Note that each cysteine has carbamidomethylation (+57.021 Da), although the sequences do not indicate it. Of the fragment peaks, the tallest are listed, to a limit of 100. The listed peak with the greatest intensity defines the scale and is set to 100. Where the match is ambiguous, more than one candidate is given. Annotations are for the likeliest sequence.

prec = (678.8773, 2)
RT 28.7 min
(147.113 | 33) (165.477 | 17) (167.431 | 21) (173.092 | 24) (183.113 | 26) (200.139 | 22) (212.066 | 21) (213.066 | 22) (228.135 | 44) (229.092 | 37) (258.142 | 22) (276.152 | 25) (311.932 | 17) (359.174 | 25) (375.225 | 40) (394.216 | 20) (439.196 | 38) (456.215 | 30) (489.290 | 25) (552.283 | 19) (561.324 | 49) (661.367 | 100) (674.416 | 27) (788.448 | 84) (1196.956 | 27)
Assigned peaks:
mz,ion
147.113,y1 +K
276.152,y2 +E
375.225,y3 +V
561.324,y5 +SV
674.416,y6 +I
788.448,y7 +N
228.135,b2 +IN
456.215,b4 +NN
258.142,y2-H2O
439.196,b4-NH3
552.283,b5-NH3
200.139,a2
229.092,NN internal
Hits:
- INNNINISVVEK	99%
PTMs: none
Elemental formula: C58H101N17O20
Mass error: -0.6 ppm
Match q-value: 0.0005
Residues whose order the peaks leave open: I1-N2, S8-V9

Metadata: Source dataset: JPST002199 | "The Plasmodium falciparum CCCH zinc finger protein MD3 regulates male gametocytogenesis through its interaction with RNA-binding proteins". Conditions of this sample: organism: Plasmodium falciparum. For digestion, trypsin was used. Peptides were fragmented with HCD.